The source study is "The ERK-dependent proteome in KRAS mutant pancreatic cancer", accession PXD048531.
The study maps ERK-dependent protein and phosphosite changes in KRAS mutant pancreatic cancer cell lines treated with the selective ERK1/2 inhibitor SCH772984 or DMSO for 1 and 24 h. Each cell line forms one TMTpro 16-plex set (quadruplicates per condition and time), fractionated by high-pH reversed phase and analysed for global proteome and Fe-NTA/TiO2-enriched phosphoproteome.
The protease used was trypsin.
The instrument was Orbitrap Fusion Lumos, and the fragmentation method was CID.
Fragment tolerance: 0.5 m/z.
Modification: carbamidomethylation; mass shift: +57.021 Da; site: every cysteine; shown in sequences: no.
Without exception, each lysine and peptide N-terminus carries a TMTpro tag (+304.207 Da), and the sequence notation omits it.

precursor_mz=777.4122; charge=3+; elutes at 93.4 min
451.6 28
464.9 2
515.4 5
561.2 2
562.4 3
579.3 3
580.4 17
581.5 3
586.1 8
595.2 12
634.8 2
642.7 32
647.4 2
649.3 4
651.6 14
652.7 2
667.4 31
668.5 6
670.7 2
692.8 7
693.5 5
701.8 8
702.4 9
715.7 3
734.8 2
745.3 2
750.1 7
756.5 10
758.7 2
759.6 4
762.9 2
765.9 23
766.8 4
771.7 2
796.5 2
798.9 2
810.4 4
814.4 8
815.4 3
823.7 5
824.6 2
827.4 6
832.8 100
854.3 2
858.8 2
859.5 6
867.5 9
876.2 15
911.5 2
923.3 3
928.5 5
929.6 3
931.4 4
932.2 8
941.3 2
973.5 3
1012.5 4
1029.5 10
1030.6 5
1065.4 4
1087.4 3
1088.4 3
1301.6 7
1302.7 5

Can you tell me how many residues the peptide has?
Residue count: 14.

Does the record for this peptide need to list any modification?
None.

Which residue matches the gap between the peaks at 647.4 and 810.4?
The distance between the peaks is 163.0, which fits the residue mass of tyrosine (Y), 163.1.

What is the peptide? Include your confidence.
NDLYYNTITNFSEK (high, 99%)

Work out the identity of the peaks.
562.4 is y2-H2O | 580.4 is y2 | 581.5 is y2 M+1 | 586.1 is b7-H2O++ | 595.2 is b7++ | 642.7 is b8-H2O++ | 647.4 is b3 | 651.6 is b8++ | 667.4 is y3 | 668.5 is y3 M+1 | 796.5 is y4-H2O | 810.4 is b4 | 814.4 is y4 | 815.4 is y4 M+1 | 832.8 is b11++ | 876.2 is b12++ | 911.5 is y5-NH3 | 928.5 is y5 | 929.6 is y5 M+1 | 973.5 is b5 | 1012.5 is y6-NH3 | 1029.5 is y6 | 1030.6 is y6 M+1 | 1087.4 is b6 | 1301.6 is b8 | 1302.7 is b8 M+1